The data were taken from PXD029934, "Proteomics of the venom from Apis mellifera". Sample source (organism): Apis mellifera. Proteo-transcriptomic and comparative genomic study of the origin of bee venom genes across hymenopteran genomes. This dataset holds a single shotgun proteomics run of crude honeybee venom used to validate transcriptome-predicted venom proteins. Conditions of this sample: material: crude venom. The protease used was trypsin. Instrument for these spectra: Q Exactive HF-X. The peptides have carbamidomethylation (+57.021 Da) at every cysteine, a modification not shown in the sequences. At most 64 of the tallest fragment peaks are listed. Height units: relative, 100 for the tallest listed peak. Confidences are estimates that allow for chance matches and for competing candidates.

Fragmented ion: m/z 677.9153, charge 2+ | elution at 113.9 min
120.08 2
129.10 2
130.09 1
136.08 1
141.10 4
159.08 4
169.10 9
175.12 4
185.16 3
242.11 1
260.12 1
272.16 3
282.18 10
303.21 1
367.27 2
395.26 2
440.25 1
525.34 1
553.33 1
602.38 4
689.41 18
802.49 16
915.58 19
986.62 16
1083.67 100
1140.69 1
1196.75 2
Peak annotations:
175.12: y1 +R
303.21: y2 +K
602.38: y4 +WI
689.41: y5 +S
802.49: y6 +I
915.58: y7 +L
986.62: y8 +A
1083.67: y9 +P
1196.75: y10 +L
159.08: b2 +TG
272.16: b3 +L
440.25: b5 +PA
553.33: b6 +L
525.34: a6
141.10: int. PA-CO
169.10: int. PA
282.18: int. LPA
395.26: int. LPAL
Rank 1: TGLPALISWIKR [99%]
Modified residues: none
Theoretical neutral mass: 1353.8133 Da
Mass error: +2.1 ppm
Bond coverage: 9 of 11
Species: Apis mellifera
Measured neutral mass: 1353.816 Da
Peptide ends: one end was not made by the enzyme
Order not fixed by the main ion series: T1-G2, W9-I10